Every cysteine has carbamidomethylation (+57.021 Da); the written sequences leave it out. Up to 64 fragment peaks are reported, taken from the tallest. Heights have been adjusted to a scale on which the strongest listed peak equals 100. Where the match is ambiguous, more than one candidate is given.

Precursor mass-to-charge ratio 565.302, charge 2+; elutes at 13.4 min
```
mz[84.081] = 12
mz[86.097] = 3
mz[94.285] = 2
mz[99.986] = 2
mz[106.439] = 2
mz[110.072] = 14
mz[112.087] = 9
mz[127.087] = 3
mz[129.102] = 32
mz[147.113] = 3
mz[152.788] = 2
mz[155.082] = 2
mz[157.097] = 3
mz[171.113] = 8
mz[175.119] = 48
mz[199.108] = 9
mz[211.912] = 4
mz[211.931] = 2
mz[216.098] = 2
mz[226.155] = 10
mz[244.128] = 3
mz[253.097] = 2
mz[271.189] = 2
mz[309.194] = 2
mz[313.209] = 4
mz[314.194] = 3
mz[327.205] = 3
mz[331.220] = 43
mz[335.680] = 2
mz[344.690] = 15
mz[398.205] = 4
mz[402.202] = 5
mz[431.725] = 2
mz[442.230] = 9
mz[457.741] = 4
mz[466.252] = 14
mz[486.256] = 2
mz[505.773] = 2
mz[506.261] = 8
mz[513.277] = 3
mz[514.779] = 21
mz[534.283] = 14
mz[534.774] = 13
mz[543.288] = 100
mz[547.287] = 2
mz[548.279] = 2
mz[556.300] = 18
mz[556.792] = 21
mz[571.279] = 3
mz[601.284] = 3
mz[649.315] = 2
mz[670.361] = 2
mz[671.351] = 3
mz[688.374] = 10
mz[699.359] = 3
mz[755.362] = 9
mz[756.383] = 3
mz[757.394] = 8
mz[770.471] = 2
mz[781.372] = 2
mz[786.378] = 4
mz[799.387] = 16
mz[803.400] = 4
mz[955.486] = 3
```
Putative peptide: TPKDEIDRR
Est. probability: 99%
PTMs: none
Formula: C46H80N16O17
Measured neutral mass: 1128.589 Da
Ions assigned: 175.12 y1 +R; 331.22 y2 +R; 688.37 y5 +EID; 344.69 y5^2; 803.40 y6 +D; 402.20 y6^2; 466.25 y7^2 +K; 514.78 y8^2 +P; 199.11 b2 +TP; 327.21 b3 +K; 442.23 b4 +D; 571.28 b5 +E; 799.39 b7 +ID; 955.49 b8 +R; 313.21 y2-H2O; 314.19 y2-NH3; 670.36 y5-H2O; 671.35 y5-NH3; 335.68 y5-H2O^2; 786.38 y6-NH3; 457.74 y7-NH3^2; 505.77 y8-H2O^2; 506.26 y8-NH3^2; 309.19 b3-H2O; 781.37 b7-H2O; 171.11 a2; 556.30 parent-H2O^2; 556.79 parent-NH3^2; 226.16 internal PK; 244.13 internal KD; 486.26 internal KDEI; 84.08 imm(K-NH3); 86.10 imm(L/I); 112.09 imm(R-NH3)

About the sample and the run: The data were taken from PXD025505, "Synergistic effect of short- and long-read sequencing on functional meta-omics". The study compares short-read, long-read and hybrid metagenomic assemblies for gene and protein prediction. For one human fecal sample from a healthy volunteer, metatranscriptomic and metaproteomic data were used to check the metagenome-based protein predictions. The single metaproteomic run is searched against the predicted protein databases. Sample conditions: organism: human gut metagenome; material: feces; clinical group: healthy; extract: protein fraction from sequential DNA/RNA/protein extraction, in-gel tryptic digest. Proteins were subjected to digestion with trypsin. MS instrument: Q Exactive HF.